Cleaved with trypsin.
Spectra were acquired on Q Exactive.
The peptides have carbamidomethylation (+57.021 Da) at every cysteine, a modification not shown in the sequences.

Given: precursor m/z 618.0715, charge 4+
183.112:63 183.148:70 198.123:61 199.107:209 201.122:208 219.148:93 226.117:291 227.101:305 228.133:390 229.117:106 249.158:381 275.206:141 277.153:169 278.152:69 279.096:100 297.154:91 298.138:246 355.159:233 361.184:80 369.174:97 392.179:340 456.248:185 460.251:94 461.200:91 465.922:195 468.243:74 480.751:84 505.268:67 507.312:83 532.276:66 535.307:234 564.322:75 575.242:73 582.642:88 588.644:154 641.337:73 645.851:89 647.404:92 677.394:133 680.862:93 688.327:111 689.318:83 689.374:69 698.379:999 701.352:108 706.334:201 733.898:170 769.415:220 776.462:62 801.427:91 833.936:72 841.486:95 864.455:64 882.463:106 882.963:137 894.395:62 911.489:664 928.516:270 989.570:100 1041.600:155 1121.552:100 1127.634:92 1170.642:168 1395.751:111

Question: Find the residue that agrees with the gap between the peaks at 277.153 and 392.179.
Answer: Gap: 115.026 | Match: aspartate (D) | Residue mass: 115.027

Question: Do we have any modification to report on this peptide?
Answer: Nope.

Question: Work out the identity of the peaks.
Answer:
int LS-H2O: 183.112
int PQ-CO: 198.123
int PE-CO: 199.107
int LS: 201.122
int PQ: 226.117
int PE: 227.101
int DL: 229.117
a2: 249.158
y2: 275.206
b2: 277.153
int YD: 279.096
int APQ: 297.154
int PEA: 298.138
int PQE: 355.159
int PEAA: 369.174
b3: 392.179
y9-NH3^2+: 456.248
y13^3+: 465.922
int PQEI: 468.243
b4: 505.268
y17^3+: 588.644
y12-NH3^2+: 641.337
y6: 647.404
b6-H2O: 688.327
y13-H2O^2+: 689.374
y13^2+: 698.379
b6: 706.334
y14^2+: 733.898
y15^2+: 769.415
y16^2+: 833.936
y8: 841.486
y17^2+: 882.463
y17^2+ isotope: 882.963
y9-NH3: 911.489
y9: 928.516
y10: 1041.600
y11: 1170.642
y13: 1395.751

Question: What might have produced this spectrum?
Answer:
- IYDLSNPEAAPQEISGHTSAIKK	0.99

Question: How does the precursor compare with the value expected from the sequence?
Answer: That is an error of +0.9 ppm, since the calculated m/z is 618.0710.

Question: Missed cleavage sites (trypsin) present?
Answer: Total missed: 1 (after K22).